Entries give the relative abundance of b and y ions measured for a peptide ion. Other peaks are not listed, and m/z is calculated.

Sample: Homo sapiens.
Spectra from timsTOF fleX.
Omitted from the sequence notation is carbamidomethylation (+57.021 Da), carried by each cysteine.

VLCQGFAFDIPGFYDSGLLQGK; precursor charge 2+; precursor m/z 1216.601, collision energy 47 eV
1) 817.44:22 = y8
2) 923.44:100 = b8
3) 980.50:84 = y9
4) 1038.47:98 = b9
5) 1127.57:40 = y10
6) 1151.56:78 = b10
7) 1184.59:18 = y11
8) 1281.65:97 = y12

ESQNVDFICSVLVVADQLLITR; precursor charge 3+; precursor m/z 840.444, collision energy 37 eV
1) 929.54:15 = y8
2) 933.43:100 = b8
3) 1028.61:15 = y9
4) 1093.46:88 = b9
5) 1195.64:39 = y21^2+

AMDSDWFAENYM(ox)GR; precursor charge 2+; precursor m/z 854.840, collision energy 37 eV
1) 785.32:32 = y6
2) 853.32:79 = b7
3) 856.36:40 = y7
4) 924.36:24 = b8
5) 1003.43:100 = y8
6) 1053.40:51 = b9
7) 1167.44:19 = b10
8) 1189.51:20 = y9

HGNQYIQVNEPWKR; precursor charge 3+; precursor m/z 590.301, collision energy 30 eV
1) 829.43:66 = y6
2) 841.40:16 = b7
3) 928.50:97 = y7
4) 940.46:34 = b8
5) 1054.51:57 = b9
6) 1056.56:100 = y8
7) 1183.55:33 = b10

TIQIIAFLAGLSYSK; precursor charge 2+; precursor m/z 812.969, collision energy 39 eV
1) 654.35:75 = y6
2) 838.47:18 = y8
3) 985.54:85 = y9
4) 1056.57:100 = y10
5) 1169.66:33 = y11

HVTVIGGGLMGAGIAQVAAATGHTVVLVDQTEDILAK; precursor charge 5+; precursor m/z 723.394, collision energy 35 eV
1) 721.40:2 = b8
2) 789.44:4 = y7
3) 834.48:3 = b9
4) 917.49:28 = y8
5) 920.00:8 = y17^2+
6) 955.52:10 = y18^2+
7) 965.52:19 = b10
8) 991.03:13 = y19^2+
9) 1022.55:12 = b11
10) 1026.55:100 = y20^2+
11) 1032.52:35 = y9
12) 1035.55:5 = b23^2+
13) 1076.09:22 = y21^2+
14) 1086.07:10 = b24^2+
15) 1131.59:10 = y10

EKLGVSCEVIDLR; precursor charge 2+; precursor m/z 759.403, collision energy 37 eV
1) 744.43:31 = y6
2) 774.38:29 = b7
3) 903.42:44 = b8
4) 904.46:9 = y7
5) 991.49:100 = y8
6) 1002.49:18 = b9
7) 1090.56:21 = y9
8) 1147.58:41 = y10

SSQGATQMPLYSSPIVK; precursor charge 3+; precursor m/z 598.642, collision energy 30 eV
1) 791.34:8 = b8
2) 793.45:32 = y7
3) 888.39:18 = b9
4) 906.53:7 = y8
5) 1001.47:27 = b10
6) 1003.58:100 = y9
7) 1134.62:25 = y10

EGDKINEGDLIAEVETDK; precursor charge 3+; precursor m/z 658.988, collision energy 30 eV
1) 657.32:96 = b6
2) 904.46:22 = y8
3) 958.41:24 = b9
4) 1017.55:85 = y9
5) 1071.50:100 = b10